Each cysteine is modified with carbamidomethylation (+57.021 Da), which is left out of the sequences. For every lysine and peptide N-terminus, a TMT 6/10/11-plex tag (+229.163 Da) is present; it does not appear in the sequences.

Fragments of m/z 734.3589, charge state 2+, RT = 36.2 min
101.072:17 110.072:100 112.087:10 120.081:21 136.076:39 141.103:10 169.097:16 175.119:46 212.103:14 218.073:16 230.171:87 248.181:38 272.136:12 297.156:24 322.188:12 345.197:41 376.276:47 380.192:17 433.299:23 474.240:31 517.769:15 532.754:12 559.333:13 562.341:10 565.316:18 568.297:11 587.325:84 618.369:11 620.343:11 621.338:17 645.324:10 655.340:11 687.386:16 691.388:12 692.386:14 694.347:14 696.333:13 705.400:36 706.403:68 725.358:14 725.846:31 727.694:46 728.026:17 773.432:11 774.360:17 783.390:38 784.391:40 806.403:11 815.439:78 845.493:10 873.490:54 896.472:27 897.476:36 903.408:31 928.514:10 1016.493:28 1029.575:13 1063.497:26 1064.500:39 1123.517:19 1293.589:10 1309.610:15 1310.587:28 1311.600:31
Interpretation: DNWEELYNR
Reliability: confident
Modified residues: only the fixed ones; Elemental formula: C62[13C]4H95N16[15N]O21; Calculated mass: 1466.6993 Da; Explained intensity: 25%; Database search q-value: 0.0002; From protein: Aminopeptidase (Npepps, F1M9V7); Residues: 834-842; Taxon: Rattus norvegicus; Observed mass: 1466.703 Da; Residues the ladder does not order: N2-W3, Y7-N8
Peak assignments: 112.087 = imm R-NH3, 136.076 = imm Y, 175.119 = y1, 230.171 = whole tag, 272.136 = y2-NH3, 345.197 = b1, 565.316 = y4, 645.324 = b3, 694.347 = y5, 725.358 = p-H2O++, 725.846 = p-NH3++, 774.360 = b4, 903.408 = b5, 1016.493 = b6, 1123.517 = y8, 1293.589 = b8
Probable second peptide in the scan: DYFQIHTPCDEEGK (3+, m/z 733.03): 376.276 = y1, 433.299 = y2, 562.341 = y3, 691.388 = y4, 783.390 = b4, 896.472 = b5, 1063.497 = y7

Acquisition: The biological material was derived from Rattus norvegicus. Sample conditions: material: adenohypophysis; multiplexed conditions: negative control and GnRH (gonadorelin) treated. Protease used: trypsin. Fragmentation was carried out by HCD, with Q Exactive HF as the instrument.